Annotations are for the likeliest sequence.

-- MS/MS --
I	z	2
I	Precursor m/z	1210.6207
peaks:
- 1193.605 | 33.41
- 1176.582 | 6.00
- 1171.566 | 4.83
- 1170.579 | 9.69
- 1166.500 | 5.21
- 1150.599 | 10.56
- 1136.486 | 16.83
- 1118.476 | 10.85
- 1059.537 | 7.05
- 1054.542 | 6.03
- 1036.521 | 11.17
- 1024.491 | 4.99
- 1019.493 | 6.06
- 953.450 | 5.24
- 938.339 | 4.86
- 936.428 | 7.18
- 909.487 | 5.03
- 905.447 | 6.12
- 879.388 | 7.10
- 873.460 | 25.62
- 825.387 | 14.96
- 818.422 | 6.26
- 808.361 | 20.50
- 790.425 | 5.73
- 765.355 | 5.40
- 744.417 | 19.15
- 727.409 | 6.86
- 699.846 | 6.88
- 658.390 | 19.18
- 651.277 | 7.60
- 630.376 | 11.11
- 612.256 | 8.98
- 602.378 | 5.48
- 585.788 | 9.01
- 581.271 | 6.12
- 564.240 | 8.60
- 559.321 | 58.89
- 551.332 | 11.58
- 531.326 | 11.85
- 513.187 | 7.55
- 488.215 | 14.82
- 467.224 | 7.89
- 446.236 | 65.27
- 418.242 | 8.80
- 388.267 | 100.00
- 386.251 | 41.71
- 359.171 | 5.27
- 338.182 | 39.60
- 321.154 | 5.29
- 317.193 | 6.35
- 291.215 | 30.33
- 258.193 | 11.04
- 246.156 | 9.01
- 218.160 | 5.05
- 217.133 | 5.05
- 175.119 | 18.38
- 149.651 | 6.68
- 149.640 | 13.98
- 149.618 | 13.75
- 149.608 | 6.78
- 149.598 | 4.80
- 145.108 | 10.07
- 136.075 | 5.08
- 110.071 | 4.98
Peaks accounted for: 291.215 y1, 388.267 y2, 551.332 y3, 909.487 y6, 246.156 b1, 317.193 b2, 446.236 b3, 559.321 b4, 658.390 b5, 818.422 b6, 905.447 b7, 1170.579 b9, 585.788 b9(2+), 699.846 b11(2+), 790.425 y5-H2O, 1024.491 b8-H2O, 218.160 a1, 418.242 a3, 531.326 a4, 513.187 int. C[+57.0215]SHQ, 110.071 imm. H, 136.075 imm. Y, 145.108 whole tag
Proposed sequence: [+144.1021]-TAELVC[+57.0215]SHQVELTQEYPK[+144.1021]
Match confidence: firm, 99%
Lower-ranked matches: none
Elemental formula: C100[13C]6H170N26[15N]2O34S
Calculated mass: 2419.2297 Da
Precursor mass error: -1.2 ppm
Cleavages seen: 13 of 17
Protein match: Glycerol kinase 2 (Gk2, Q9WU65)
Location: 32-49

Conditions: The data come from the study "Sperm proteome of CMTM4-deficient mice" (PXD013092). Species: Mus musculus. Conditions of this sample: material: sperm; itraq mix: Cmtm4 knockout and wild type. Protease: trypsin. Instrument = Q Exactive.